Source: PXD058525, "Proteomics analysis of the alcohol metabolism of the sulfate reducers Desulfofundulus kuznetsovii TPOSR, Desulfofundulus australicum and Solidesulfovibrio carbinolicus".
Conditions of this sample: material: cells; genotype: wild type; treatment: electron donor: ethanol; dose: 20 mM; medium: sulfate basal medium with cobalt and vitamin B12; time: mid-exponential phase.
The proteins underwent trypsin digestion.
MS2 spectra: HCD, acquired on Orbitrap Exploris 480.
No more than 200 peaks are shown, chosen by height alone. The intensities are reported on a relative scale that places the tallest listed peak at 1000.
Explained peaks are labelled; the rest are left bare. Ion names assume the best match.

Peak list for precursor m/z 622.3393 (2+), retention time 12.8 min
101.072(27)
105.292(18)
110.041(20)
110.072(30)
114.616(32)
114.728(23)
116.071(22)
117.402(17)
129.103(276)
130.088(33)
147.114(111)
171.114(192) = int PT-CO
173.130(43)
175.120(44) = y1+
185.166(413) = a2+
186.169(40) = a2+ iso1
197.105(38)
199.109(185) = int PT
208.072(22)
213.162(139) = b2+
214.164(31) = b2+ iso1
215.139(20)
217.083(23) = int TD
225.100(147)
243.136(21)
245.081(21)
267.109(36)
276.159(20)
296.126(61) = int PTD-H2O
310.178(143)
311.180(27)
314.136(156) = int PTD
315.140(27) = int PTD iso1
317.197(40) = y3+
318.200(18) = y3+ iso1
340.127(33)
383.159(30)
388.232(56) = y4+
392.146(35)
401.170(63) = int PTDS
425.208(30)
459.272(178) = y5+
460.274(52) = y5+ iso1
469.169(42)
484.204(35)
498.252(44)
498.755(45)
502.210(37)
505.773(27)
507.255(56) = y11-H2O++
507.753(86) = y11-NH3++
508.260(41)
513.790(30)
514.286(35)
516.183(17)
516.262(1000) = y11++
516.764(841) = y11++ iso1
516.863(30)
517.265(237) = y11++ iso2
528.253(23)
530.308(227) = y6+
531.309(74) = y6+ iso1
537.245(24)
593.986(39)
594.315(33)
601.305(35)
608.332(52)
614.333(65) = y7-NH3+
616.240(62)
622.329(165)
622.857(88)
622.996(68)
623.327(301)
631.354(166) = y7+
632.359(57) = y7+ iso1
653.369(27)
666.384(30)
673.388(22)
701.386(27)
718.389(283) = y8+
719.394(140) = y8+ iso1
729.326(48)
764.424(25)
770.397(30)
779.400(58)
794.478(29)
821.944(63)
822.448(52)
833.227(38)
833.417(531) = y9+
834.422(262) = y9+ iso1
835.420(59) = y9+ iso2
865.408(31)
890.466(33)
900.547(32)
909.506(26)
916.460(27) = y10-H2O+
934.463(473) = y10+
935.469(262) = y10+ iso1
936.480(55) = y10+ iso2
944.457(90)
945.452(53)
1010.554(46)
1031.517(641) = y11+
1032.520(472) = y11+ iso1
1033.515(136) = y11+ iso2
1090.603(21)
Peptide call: VIPTDSTAAAAAR (very strong)
Modified residues: none
Molecular formula: C52H90N16O19
Calculated mass: 1242.6568 Da
Matched intensity: 70%
Bonds covered: 10 of 12
Protein: Bifunctional chorismate mutase/prephenate dehydratase (C3Y92_17730, A0A4P6HPF5)
Precursor neutral mass: 1242.664 Da
Order not shown by the fragments: V1-I2